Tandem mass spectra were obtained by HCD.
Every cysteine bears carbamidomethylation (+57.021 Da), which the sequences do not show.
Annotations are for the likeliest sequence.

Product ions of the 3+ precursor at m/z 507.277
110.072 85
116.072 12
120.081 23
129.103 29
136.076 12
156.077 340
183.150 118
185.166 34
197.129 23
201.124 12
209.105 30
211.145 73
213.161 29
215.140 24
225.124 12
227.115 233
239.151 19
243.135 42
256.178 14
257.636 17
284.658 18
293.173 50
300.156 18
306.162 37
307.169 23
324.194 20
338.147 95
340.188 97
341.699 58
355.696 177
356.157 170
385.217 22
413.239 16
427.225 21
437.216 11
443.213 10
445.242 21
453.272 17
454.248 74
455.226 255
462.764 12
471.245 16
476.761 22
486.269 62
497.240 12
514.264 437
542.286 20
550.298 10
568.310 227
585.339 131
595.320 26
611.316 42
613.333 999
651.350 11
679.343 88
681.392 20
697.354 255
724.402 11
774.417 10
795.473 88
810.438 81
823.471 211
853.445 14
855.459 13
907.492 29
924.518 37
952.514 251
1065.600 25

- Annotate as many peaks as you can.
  {"156.077": "y1", "227.115": "y2", "356.157": "y3", "455.226": "y4", "568.310": "y5", "284.658": "y5++", "697.354": "y6", "810.438": "y7", "907.492": "y8", "454.248": "y8++", "256.178": "b2", "385.217": "b3", "514.264": "b4", "257.636": "b4++", "613.333": "b5", "307.169": "b5++", "355.696": "b6++", "823.471": "b7", "952.514": "b8", "476.761": "b8++", "1065.600": "b9", "209.105": "y2-H2O", "338.147": "y3-H2O", "437.216": "y4-H2O", "550.298": "y5-H2O", "679.343": "y6-H2O", "445.242": "y8-H2O++", "239.151": "b2-NH3", "497.240": "b4-NH3", "595.320": "b5-H2O", "486.269": "a4", "585.339": "a5", "795.473": "a7", "924.518": "a8", "183.150": "int(PL-CO)", "185.166": "int(LV-CO)", "197.129": "int(VP)", "211.145": "int(PL)", "213.161": "int(LV)", "215.140": "int(LE-CO)", "225.124": "int(LE-H2O)", "243.135": "int(LE)", "300.156": "int(VEA)", "340.188": "int(PLE)", "413.239": "int(LVEA)", "453.272": "int(PLEL)", "471.245": "int(ELVE)", "110.072": "imm(H)"}

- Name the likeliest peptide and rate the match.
  - VREEVPLELVEAH (prob. 0.99)

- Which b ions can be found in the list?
  b2, b3, b4, b5, b6, b7, b8 and b9.

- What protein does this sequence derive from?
  SWI/SNF complex subunit SMARCC1 (SMARCC1, Q92922), residues 725 to 737.

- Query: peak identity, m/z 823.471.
  The ion observed at m/z 823.471 is b7. It represents the first 7 residues (VREEVPL), charge 1+.